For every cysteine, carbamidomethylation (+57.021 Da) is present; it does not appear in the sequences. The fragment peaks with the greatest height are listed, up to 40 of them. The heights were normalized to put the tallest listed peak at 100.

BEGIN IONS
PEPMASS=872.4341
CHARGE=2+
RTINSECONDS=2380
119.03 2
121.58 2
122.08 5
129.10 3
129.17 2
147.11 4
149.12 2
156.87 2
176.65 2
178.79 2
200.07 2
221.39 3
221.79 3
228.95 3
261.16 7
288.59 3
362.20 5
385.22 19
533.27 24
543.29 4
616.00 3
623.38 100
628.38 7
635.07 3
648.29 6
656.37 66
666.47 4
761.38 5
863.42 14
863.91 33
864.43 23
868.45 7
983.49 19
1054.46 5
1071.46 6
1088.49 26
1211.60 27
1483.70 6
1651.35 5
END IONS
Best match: RLDSAIPDDLDGNTNK (confidence 0.99)
PTMs: none | Molecular formula: C71H118N22O29 | Monoisotopic mass: 1742.8435 Da | Bond coverage: 10 of 15 | Protein's organism: Homo sapiens
Fragment matches: 129.10 y1-H2O, 147.11 y1, 261.16 y2, 362.20 y3, 385.22 b3, 533.27 y5, 543.29 b5, 628.38 a6, 648.29 y6, 656.37 b6, 761.38 y7, 863.42 precursor-H2O²⁺, 863.91 precursor-NH3²⁺, 868.45 b8, 983.49 b9, 1071.46 y10-NH3, 1088.49 y10, 1211.60 b11, 1483.70 b14

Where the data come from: The sample originates from Homo sapiens. Fragmentation technique: HCD.